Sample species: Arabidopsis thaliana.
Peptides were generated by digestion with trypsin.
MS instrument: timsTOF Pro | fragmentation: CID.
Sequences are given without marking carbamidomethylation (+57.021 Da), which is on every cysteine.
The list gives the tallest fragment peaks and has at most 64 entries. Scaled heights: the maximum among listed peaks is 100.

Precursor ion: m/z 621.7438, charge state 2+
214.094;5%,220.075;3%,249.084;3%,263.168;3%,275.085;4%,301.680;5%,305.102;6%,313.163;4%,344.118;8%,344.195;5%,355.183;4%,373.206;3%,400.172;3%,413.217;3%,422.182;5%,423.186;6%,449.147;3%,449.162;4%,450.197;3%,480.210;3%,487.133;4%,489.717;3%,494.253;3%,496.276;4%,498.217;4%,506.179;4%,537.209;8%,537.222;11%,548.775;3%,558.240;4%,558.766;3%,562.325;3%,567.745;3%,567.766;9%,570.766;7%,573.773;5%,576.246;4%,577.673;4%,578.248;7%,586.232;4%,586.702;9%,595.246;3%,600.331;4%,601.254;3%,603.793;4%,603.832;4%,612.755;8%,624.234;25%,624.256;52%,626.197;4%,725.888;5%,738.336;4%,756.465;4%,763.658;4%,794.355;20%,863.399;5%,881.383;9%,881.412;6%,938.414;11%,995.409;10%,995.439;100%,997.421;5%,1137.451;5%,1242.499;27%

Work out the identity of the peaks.
624.234 is y5, 794.355 is y7, 938.414 is y9, 995.409 is y10, 881.383 is y8, 612.755 is p-H2O++, 537.209 is y4, 422.182 is y3, 1137.451 is y11-H2O, 275.085 is internal CGG, 498.217 is y10++, 220.075 is a2, 449.147 is b5, 601.254 is b7-H2O

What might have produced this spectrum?
SCGGSGLSDCSR, probability 99%

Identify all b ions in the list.
b5.

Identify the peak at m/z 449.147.
The ion b5 accounts for m/z 449.147: the first 5 residues (SCGGS), charge 1+.

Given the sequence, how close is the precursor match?
The theoretical m/z is 621.7455, which gives an error of -2.8 ppm.